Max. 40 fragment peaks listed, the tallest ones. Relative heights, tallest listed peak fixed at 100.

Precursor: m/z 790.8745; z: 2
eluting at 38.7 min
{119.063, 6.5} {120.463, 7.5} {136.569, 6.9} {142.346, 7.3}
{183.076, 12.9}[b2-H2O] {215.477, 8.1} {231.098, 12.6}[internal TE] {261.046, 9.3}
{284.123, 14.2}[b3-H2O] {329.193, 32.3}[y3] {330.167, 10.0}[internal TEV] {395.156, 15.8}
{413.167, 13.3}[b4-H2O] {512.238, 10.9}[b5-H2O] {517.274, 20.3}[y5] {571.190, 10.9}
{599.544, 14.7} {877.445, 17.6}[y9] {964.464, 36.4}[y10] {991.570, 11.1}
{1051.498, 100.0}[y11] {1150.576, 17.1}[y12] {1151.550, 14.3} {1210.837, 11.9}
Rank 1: EATEVSSSSSVSTPGR
Reliability: 0.90
Also possible: -
Mods: none | Formula: C62H105N19O29 | Error: +1.2 ppm | Bonds covered: 6 of 15 | Precursor neutral mass: 1579.734 Da | Cleavage: one end was not made by the enzyme | Stretches of unproven order: E1-E4, S8-V11, S12-T13, P14-R16

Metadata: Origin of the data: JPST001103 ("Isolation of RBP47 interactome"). The sample derives from Arabidopsis thaliana. Recorded for this sample: material: leaf; extract: anti-GFP immunoprecipitate, on-bead tryptic digest. Digestion enzyme: trypsin. Spectrometer: LTQ Orbitrap.